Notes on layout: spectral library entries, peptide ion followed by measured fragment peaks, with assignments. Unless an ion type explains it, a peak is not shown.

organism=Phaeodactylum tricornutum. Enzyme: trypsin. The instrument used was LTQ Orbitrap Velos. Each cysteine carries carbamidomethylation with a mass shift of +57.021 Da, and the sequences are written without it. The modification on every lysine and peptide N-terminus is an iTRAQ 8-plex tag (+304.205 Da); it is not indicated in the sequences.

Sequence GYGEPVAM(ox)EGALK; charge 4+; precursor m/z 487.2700
102.055 24 E immonium
136.076 17 Y immonium
159.077 3 internal GE-CO
169.133 7 internal PV-CO
187.071 25 internal GE
197.128 5 internal PV
219.080 6 internal AM(ox)
268.165 5 internal PVA
277.086 5 internal M(ox)E
282.703 24 y(2)++
305.209 9 cleaved tag
334.105 5 internal M(ox)EG
348.123 5 internal AM(ox)E
350.133 2 internal YGE
362.231 31 b(1)
405.143 5 internal AM(ox)EG
415.201 6 internal PVAM(ox)
451.315 100 y(1)
497.297 7 a(2)
520.291 4 y(7)++
525.294 35 b(2)
544.243 10 internal PVAM(ox)E
564.398 36 y(2)
582.316 51 b(3)
586.352 7 y(9)-CH4SO++
601.265 12 internal PVAM(ox)EG
609.343 5 y(9)-H2O++
618.351 64 y(9)++
635.436 9 y(3)
683.364 9 a(4)
692.458 11 y(4)
711.359 70 b(4)
821.500 10 y(5)
907.481 11 b(6)
978.519 11 b(7)
1039.574 5 y(7)
Assignment confidence: high

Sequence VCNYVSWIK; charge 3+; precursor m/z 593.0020
133.043 5 C(cam) immonium
136.076 75 Y immonium
159.092 69 W immonium
187.109 2 internal VS
246.123 14 internal SW-CO
256.106 2 internal SW-H2O
274.119 16 internal SW
275.081 10 internal CN
282.705 4 y(2)++
305.210 16 cleaved tag
367.230 4 y(3)-NH3++
376.284 4 a(1)
404.278 47 b(1)
438.143 2 internal CNY
451.316 100 y(1)
536.313 2 a(2)
564.311 16 b(2)
564.398 57 y(2)
650.360 3 a(3)
678.351 83 b(3)
750.478 17 y(3)
813.419 18 a(4)
819.504 3 y(4)-H2O
837.511 52 y(4)
841.415 62 b(4)
912.491 3 a(5)
936.581 7 y(5)
940.484 21 b(5)
1009.506 29 b(6)-H2O
1027.517 23 b(6)
1195.586 5 b(7)-H2O
1213.592 5 b(7)
Assignment confidence: high